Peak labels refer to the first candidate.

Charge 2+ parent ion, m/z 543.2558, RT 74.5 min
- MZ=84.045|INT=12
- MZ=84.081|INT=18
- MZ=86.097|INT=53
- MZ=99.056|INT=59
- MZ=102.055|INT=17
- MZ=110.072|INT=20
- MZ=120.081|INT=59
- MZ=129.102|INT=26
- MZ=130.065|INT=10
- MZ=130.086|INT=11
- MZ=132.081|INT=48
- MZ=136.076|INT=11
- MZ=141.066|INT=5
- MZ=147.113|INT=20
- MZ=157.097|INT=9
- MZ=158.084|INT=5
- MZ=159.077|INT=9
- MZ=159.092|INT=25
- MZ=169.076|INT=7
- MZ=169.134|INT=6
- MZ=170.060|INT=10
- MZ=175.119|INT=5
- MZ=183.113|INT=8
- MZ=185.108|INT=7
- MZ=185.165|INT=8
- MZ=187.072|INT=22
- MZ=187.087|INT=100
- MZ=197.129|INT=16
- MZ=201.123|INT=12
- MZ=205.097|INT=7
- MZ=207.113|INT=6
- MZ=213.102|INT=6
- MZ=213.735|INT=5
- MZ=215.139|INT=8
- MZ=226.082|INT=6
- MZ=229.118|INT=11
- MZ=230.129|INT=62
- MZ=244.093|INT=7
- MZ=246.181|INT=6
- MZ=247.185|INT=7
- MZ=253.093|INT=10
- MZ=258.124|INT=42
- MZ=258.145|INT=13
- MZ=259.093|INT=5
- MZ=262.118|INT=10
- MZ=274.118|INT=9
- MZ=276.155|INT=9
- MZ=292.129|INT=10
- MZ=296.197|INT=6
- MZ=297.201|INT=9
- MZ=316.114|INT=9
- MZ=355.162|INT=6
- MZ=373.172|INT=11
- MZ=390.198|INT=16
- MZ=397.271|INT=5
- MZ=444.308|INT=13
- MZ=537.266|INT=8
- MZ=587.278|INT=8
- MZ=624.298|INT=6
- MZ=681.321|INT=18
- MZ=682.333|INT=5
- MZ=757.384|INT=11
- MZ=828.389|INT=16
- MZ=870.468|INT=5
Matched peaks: y1 147.113, y2 276.155, y3 390.198, y4 537.266, y5 624.298, y6 681.321, y7 828.389, b2 258.124, y1-H2O 129.102, y1-NH3 130.086, y2-H2O 258.145, y3-NH3 373.172, a2 230.129, internal FGS-H2O 274.118, internal FGS 292.129, Imm-E-H2O 84.045, Imm-K-NH3 84.081, Imm-E 102.055, Imm-F 120.081, Imm-W 159.092
Putative IDs:
1. AWFGSFNEK (99%)
Mods: none
Molecular formula: C52H68N12O14
Error: -0.7 ppm
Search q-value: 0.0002
Protein's organism: Staphylococcus aureus
Neutral mass: 1084.497 Da
Residues the ladder does not order: A1-W2

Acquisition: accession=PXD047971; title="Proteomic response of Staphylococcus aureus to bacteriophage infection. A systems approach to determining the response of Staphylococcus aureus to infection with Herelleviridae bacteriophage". Biological source: Staphylococcus aureus. Recorded for this sample: strain: SA191REV (sequence type 239); material: cells; medium: LB. Proteolysis was carried out with trypsin. The peptides were measured on Q Exactive HF.